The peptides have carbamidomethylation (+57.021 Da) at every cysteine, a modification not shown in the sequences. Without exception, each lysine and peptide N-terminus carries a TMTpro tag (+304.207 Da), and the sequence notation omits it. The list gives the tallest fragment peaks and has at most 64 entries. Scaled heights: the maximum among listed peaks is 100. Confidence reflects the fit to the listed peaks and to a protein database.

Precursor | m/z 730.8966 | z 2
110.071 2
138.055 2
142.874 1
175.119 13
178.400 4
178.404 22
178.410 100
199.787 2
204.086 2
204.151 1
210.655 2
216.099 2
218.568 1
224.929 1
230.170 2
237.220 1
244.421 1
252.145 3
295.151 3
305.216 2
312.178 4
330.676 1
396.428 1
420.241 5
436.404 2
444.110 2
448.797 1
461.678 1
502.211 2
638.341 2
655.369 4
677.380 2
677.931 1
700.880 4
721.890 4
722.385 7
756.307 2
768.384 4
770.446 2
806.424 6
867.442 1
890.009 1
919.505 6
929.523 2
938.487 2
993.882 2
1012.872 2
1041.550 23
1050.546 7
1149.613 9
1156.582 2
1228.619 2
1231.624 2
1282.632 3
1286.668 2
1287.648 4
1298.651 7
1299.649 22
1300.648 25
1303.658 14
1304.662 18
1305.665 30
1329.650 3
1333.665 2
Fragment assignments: y1 = 175.119; y2 = 312.178; y5 = 655.369; y9 = 1041.550; b1 = 420.241; b4 = 677.380; b5 = 806.424; b6 = 919.505; b7 = 1050.546; b8 = 1149.613; b9 = 1286.668; y2-NH3 = 295.151; y5-NH3 = 638.341; parent-H2O++ = 721.890; parent-NH3++ = 722.385; imm(H) = 110.071; intact tag = 305.216
Call: DGSLELMVHR
Reliability: confident, 99%
Mass error: +0.6 ppm | Explained intensity: 24% | Bond coverage: 7 of 9 | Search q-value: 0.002 | Residues the ladder does not order: G2-L4

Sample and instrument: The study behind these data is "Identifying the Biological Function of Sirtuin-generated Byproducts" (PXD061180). Sample organism: Homo sapiens. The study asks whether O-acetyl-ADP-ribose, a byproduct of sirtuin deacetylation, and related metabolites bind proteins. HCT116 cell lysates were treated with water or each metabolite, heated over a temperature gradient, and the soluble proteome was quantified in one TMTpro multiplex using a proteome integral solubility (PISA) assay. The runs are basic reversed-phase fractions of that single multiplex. Recorded for this sample: strain: HCT116; material: cell lysate; extract: soluble fraction after 48-58 °C heat gradient; multiplexed treatments: water control, O-acetyl-ADP-ribose, ADP-ribose, nicotinamide, NAD, AMP (1 mM each). Proteins were digested with trypsin. How were the spectra acquired? On Orbitrap Fusion Lumos, using HCD.